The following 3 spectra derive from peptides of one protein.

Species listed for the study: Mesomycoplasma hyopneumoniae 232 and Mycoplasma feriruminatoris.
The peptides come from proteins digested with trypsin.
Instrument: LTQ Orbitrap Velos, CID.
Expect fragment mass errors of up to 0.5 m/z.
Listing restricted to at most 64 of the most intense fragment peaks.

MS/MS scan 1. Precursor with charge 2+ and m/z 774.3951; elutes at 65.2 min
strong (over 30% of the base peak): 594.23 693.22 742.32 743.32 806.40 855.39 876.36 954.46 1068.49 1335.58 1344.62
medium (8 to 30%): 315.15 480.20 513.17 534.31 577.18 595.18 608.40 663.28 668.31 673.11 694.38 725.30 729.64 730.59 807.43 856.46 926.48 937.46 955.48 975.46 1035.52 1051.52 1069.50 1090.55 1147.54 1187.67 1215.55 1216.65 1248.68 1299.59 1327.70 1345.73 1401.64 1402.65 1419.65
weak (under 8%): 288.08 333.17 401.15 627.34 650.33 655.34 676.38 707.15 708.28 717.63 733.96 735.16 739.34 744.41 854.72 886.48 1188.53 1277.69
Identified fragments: 333.17 y3, 480.20 y4, 594.23 y5, 693.22 y6, 806.40 y7, 1035.52 y9, 1277.69 y11, 513.17 b4, 627.34 b5, 742.32 b6, 855.39 b7, 954.46 b8, 1068.49 b9, 1215.55 b10, 608.40 b10 2+, 1344.62 b11, 1401.64 b12, 315.15 y3-H2O, 577.18 y5-NH3, 676.38 y6-NH3, 1147.54 y10-NH3, 725.30 b6-NH3, 937.46 b8-NH3, 1051.52 b9-NH3, 926.48 a8, 595.18 y5 13C, 694.38 y6 13C, 743.32 b6 13C, 807.43 y7 13C, 856.46 b7 13C, 955.48 b8 13C, 1069.50 b9 13C, 1216.65 b10 13C, 1345.73 b11 13C, 1402.65 b12 13C
Putative peptide: NRIENDIVNFEGK, 0.99

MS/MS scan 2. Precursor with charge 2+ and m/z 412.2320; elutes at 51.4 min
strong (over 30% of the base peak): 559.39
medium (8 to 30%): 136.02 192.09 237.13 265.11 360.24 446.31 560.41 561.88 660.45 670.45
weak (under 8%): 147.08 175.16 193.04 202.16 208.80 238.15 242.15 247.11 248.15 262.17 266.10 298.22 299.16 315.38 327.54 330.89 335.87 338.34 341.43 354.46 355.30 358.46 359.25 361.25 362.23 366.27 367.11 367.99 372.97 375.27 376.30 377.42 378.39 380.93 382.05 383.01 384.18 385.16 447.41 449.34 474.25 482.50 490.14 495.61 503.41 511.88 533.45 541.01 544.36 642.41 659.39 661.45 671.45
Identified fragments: 262.17 y2, 375.27 y3, 446.31 y4, 559.39 y5, 660.45 y6, 265.11 b2, 449.34 b4, 247.11 b2-H2O, 360.24 b3-H2O, 237.13 a2, 447.41 y4 13C, 560.41 y5 13C, 661.45 y6 13C
Putative peptide: YTLALDK, 0.99

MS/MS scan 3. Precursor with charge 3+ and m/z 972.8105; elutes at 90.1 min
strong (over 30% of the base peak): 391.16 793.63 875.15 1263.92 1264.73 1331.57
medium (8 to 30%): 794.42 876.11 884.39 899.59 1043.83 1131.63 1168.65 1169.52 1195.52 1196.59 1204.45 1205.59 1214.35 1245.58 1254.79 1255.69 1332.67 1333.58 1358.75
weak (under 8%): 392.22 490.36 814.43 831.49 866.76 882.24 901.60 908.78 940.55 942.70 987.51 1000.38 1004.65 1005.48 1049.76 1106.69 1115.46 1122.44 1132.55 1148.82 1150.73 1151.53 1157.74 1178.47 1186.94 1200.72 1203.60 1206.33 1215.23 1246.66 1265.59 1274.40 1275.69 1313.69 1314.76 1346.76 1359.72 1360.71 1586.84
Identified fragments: 391.16 y3, 490.36 y4, 1131.63 y10, 1245.58 y11, 793.63 y14 2+, 875.15 y15 2+, 1000.38 y17 2+, 1043.83 y18 2+, 1200.72 y21 2+, 831.49 b7, 1005.48 b9, 1168.65 b10, 1331.57 b11, 1214.35 b21 2+, 1263.92 b22 2+, 814.43 b7-NH3, 987.51 b9-H2O, 884.39 b15-H2O 2+, 1254.79 b22-H2O 2+, 392.22 y3 13C, 1132.55 y10 13C, 1169.52 b10 13C, 1246.66 y11 13C, 1332.67 b11 13C
Putative peptide: QQLFSQVSSYYPNENQQNSALVPFK, 0.99

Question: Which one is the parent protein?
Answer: ABC transporter domain-containing protein (mhp395, Q600Q9, Mesomycoplasma hyopneumoniae).

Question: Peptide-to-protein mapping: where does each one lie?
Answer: YTLALDK (293-299), NRIENDIVNFEGK (361-373), QQLFSQVSSYYPNENQQNSALVPFK (474-498).

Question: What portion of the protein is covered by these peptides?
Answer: Residues covered: 45; residues in the protein: 766; coverage: 6%.